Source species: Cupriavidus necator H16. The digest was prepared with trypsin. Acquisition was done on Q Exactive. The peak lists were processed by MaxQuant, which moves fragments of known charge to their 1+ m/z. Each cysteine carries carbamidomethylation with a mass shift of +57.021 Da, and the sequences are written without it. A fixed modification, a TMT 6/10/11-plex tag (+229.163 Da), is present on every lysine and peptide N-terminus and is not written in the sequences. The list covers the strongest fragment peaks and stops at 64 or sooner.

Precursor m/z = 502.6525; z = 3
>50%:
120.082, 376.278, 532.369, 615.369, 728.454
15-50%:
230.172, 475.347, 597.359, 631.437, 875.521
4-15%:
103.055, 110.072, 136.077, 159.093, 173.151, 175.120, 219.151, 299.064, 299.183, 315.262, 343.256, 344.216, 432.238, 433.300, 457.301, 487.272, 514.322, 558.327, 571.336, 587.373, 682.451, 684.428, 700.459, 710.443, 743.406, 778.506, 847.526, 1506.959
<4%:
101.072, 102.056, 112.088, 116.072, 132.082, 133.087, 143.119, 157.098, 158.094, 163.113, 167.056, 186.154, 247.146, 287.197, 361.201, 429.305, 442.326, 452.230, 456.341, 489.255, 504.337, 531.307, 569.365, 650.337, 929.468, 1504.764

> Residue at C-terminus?
Lysine [K].

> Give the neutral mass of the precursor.
From (m/z − 1.00728) × 3 we get 1504.936 Da.

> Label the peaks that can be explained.
immonium F	120.082
VG internal	157.098
FV-CO internal	219.151
intact tag	230.172
FV internal	247.146
b1	344.216
y1	376.278
a2	429.305
b2	457.301
y2	475.347
b3	514.322
y3	532.369
a4	587.373
b4-H2O	597.359
b4	615.369
y4	631.437
a5	700.459
b5-H2O	710.443
b5	728.454
y5	778.506
a6	847.526
b6	875.521

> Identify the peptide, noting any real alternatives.
NIGTLFVGVK
Posterior probability: 0.99